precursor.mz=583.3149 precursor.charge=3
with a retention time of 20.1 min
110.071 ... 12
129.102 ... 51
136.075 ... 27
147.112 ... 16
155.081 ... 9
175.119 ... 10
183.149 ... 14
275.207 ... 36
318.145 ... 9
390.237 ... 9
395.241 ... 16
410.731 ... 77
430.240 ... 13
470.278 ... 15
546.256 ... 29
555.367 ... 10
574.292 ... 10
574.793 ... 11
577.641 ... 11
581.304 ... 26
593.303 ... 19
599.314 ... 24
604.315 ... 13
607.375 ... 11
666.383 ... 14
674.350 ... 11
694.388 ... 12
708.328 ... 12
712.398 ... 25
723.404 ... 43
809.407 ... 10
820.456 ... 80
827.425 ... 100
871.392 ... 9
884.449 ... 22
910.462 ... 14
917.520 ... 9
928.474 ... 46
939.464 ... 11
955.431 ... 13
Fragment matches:
ion	m/z
b_7	827.425
y_7	820.456
y_7^2+	410.731
y_1-18	129.102
b_8	928.474
y_6	723.404
y_2	275.207
internal-PGYLD	546.256
imm. Y	136.075
b_5-18	581.304
b_6	712.398
b_5	599.314
y_1	147.112
y_5	666.383
b_8-18	910.462
b_6-18	694.388
prec-17^3+	577.641
internal-PGYLDK	674.350
b_7-18	809.407
y_3	390.237
internal-PG	155.081
internal-PGY	318.145
Shortlist:
1. EIREALDTPGYLDKK - 99%
Molecular formula: C77H126N20O26
Theoretical neutral mass: 1746.9152 Da
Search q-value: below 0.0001
Neutral mass: 1746.923 Da
Stretches of unproven order: E1-A5, Y11-L12

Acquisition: The sample analysed here came from Akkermansia muciniphila ATCC BAA-835. Sample conditions: strain: MucT (ATCC BAA-835); material: cells; medium: basal medium; treatment: vehicle control; time: 21 h. Protein digestion was performed with trypsin. Acquisition details: instrument Orbitrap Exploris 480, fragmentation HCD.